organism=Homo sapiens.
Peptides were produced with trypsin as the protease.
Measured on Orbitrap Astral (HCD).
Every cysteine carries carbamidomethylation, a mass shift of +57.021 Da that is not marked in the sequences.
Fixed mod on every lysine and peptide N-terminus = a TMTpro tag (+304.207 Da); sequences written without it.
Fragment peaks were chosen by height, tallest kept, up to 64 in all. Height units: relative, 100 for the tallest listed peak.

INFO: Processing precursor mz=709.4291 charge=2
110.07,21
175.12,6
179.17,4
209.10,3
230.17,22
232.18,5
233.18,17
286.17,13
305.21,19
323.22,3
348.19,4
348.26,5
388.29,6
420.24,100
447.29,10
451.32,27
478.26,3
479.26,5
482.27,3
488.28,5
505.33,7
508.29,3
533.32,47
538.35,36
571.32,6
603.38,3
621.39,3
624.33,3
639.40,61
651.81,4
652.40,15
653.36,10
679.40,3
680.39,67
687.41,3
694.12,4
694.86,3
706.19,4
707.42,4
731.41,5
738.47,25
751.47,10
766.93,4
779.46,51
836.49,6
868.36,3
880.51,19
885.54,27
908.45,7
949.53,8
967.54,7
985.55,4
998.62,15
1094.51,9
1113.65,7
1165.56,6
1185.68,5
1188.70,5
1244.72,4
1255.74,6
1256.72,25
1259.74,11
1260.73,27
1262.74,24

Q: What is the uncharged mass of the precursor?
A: 1416.844 Da, where the mass equals 2 times (m/z − 1.00728).

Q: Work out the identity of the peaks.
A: 305.21 (tag ion) | 348.19 (int(FVT)) | 420.24 (b1) | 451.32 (y1) | 505.33 (a2) | 533.32 (b2) | 538.35 (y2) | 621.39 (y3-H2O) | 639.40 (y3) | 652.40 (a3) | 680.39 (b3) | 738.47 (y4) | 751.47 (a4) | 779.46 (b4) | 880.51 (b5) | 885.54 (y5) | 949.53 (b6-H2O) | 967.54 (b6) | 998.62 (y6)

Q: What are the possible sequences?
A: DIFVTSK, 99%

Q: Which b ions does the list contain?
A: b1, b2, b3, b4, b5 and b6.

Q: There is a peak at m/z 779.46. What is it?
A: m/z: 779.46 | Ion: b4 | Description: the first 4 residues (DIFV), charge 1+

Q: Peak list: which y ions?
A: y1, y2, y3, y4, y5 and y6.